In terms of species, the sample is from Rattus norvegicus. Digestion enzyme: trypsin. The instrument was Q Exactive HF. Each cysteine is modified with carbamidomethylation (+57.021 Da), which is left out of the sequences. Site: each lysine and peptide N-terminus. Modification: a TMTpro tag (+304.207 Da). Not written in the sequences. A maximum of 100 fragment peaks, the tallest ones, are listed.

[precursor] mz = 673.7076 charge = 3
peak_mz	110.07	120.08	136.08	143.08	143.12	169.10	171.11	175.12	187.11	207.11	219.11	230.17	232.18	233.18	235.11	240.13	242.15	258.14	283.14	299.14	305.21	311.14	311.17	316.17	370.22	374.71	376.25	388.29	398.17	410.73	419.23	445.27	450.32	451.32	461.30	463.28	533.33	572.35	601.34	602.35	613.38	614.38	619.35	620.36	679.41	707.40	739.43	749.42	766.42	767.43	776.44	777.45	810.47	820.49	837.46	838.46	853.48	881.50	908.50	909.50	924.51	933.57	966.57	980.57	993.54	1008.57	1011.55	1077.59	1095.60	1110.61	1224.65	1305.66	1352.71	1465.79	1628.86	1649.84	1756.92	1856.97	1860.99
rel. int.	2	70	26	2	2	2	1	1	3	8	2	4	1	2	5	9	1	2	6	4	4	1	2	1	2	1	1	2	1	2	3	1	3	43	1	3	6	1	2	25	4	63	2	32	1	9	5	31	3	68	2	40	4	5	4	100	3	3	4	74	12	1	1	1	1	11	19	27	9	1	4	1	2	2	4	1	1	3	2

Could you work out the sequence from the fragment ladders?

Precursor neutral mass is 2018.101 Da (m/z 673.7076, charge state 3+).

Reading the y ions from the C-terminus, with water plus a proton (19.018) as the start:
y1 451.32: +432.30 = K(+304.21)
y2 614.38: +163.06 = Y
y3 777.45: +163.07 = Y
y4 924.51: +147.06 = F
y5 1011.55: +87.04 = S
y6 1110.61: +99.06 = V
Step from the last y ion to MH+: 908.50 = an unread stretch

b series, N-terminal residue first, counted from a proton (1.007):
b2 533.33: +532.32 = perhaps D + L/I, or E + V, after taking off the terminal +304.21 (order unknown)
b3 620.36: +87.03 = S
b4 767.43: +147.07 = F
b5 838.46: +71.03 = A
b6 909.50: +71.04 = A
b7 1008.57: +99.07 = V
b8 1095.60: +87.03 = S

From these steps alone: <532.32>SFAAVSFYYK.

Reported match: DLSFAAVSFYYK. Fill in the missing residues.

532.32 Da is [+304.2071]-DL, whose residues add up to 532.318.
The peptide's calculated mass is 2018.101 Da.

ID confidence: confident, 99%
Ion assignments: y1 (451.32), y2 (614.38), y3 (777.45), y4 (924.51), y5 (1011.55), y6 (1110.61), b2 (533.33), b3 (620.36), b4 (767.43), b5 (838.46), b6 (909.50), b7 (1008.57), b8 (1095.60), y5-H2O (993.54), b3-H2O (602.35), b4-H2O (749.42), b8-H2O (1077.59), b9-H2O (1224.65), a4 (739.43), a5 (810.47), a6 (881.50), a7 (980.57), int(AA) (143.08), int(AV-CO) (143.12), int(VS-H2O) (169.10), int(AV) (171.11), int(VS) (187.11), int(SF-CO) (207.11), int(FA) (219.11), int(SF) (235.11), int(AVS-H2O) (240.13), int(AAV) (242.15), int(AVS) (258.14), int(FY-CO) (283.14), int(FY) (311.14), int(SFY) (398.17), immonium F (120.08), immonium Y (136.08), intact tag (305.21)